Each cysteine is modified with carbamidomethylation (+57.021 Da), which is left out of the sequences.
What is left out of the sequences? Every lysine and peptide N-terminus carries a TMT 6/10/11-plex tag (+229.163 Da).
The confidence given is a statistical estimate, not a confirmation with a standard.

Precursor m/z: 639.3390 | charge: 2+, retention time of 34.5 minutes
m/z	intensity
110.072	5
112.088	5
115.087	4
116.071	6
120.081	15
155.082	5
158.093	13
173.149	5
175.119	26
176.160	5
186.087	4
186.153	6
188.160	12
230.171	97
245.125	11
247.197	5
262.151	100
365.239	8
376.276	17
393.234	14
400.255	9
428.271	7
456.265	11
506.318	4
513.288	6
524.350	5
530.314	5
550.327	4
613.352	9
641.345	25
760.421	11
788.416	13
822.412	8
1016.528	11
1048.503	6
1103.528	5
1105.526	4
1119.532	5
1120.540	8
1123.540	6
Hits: {"PEGQFIDSR": 0.99}
Mods: only the fixed ones; Calculated monoisotopic mass: 1276.6615 Da; Bonds covered: 6 of 8; Measured neutral mass: 1276.663 Da
Assigned peaks:
112.088,immonium R-17
120.081,immonium F
158.093,y1-17
175.119,y1
186.087,internal GQ
230.171,cleaved tag
245.125,y2-17
262.151,y2
428.271,a2
456.265,b2
513.288,b3
613.352,a4
641.345,b4
760.421,a5
788.416,b5
822.412,y7
1016.528,b7

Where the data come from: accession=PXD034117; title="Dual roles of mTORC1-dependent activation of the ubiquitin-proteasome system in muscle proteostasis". Organism of origin: Mus musculus. Sample details: material: skeletal muscle. Enzyme: trypsin. The spectra were recorded on Q Exactive HF.